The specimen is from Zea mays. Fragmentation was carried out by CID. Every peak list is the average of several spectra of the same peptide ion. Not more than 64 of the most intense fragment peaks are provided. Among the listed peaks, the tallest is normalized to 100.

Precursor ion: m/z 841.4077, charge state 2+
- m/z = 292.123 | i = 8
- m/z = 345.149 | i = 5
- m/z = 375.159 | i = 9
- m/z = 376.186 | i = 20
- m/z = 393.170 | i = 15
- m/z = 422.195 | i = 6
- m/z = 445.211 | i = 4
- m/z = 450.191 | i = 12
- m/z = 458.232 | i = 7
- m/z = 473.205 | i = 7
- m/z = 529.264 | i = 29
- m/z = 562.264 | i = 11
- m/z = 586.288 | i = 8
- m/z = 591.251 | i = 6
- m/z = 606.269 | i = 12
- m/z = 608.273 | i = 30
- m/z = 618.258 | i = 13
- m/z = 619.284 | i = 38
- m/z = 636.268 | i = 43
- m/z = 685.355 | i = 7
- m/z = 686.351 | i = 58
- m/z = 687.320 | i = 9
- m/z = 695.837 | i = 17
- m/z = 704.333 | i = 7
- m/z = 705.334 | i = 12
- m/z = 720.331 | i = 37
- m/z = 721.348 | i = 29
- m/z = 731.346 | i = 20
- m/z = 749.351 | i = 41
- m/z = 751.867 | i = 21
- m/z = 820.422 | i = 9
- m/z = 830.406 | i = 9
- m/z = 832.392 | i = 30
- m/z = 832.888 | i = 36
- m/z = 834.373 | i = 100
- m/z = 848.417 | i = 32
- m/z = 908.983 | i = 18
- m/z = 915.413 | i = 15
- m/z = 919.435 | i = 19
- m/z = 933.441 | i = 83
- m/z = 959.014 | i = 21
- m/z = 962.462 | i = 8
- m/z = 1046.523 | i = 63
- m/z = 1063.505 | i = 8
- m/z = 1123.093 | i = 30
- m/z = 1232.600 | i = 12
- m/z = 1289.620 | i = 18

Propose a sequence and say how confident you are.
YGATGWLVNTGWSGGR, secure

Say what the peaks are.
376.186 y4, 562.264 y5, 619.284 y6, 720.331 y7, 834.373 y8, 933.441 y9, 1046.523 y10, 1232.600 y11, 1289.620 y12, 695.837 y13 2+, 292.123 b3, 393.170 b4, 450.191 b5, 636.268 b6, 749.351 b7, 848.417 b8, 962.462 b9, 1063.505 b10, 687.320 y13-NH3 2+, 375.159 b4-H2O, 618.258 b6-H2O, 830.406 b8-H2O, 422.195 a5, 608.273 a6, 721.348 a7, 820.422 a8, 832.392 parent-H2O 2+, 832.888 parent-NH3 2+, 345.149 internal TGW, 458.232 internal TGWL

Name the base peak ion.
m/z 834.373 = y8; the last 8 residues (NTGWSGGR), charge 1+.

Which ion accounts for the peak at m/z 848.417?
The ion b8 accounts for m/z 848.417: the first 8 residues (YGATGWLV), charge 1+.

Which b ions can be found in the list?
b3, b4, b5, b6, b7, b8, b9 and b10.